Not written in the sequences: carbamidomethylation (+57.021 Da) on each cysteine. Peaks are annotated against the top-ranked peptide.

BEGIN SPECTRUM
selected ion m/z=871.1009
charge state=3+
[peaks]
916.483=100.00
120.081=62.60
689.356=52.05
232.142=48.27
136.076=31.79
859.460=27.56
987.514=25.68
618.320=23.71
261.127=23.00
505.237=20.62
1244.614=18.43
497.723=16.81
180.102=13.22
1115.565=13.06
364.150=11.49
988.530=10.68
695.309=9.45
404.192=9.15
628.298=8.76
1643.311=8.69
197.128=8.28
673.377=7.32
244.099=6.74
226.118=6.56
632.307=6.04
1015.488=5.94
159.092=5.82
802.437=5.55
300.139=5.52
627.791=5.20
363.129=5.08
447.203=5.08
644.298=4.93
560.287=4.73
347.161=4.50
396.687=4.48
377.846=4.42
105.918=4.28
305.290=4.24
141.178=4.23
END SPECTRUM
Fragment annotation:
| m/z | ion |
|---|---|
| 916.483 | y10 |
| 120.081 | imm(F) |
| 689.356 | y7 |
| 232.142 | y2 |
| 136.076 | imm(Y) |
| 859.460 | y9 |
| 987.514 | y11 |
| 618.320 | y6 |
| 261.127 | b2 |
| 505.237 | y5 |
| 1244.614 | y13 |
| 1115.565 | y12 |
| 364.150 | internal YEA |
| 695.309 | b6 |
| 404.192 | y4 |
| 197.128 | b2-CH4SO |
| 673.377 | internal PMAFLI |
| 802.437 | y8 |
| 300.139 | internal APM |
| 447.203 | internal PMAF |
| 560.287 | internal PMAFL |
| 347.161 | y3 |
Candidate peptides:
* LM(+15.99)YEAAPMAFLIEQAGGLALTGDGR - 0.99
Share of listed intensity explained: 80%
Organism: Trypanosoma brucei
Measured neutral mass: 2610.281 Da

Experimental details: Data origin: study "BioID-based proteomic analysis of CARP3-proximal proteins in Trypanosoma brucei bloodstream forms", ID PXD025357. Sample organism: Trypanosoma brucei. Sample details: material: cells; time: bloodstream form. Digestion: trypsin. Measurements were performed with Q Exactive as the instrument. Peaks come from MaxQuant's processed lists, in which most multiply charged fragments are given as 1+.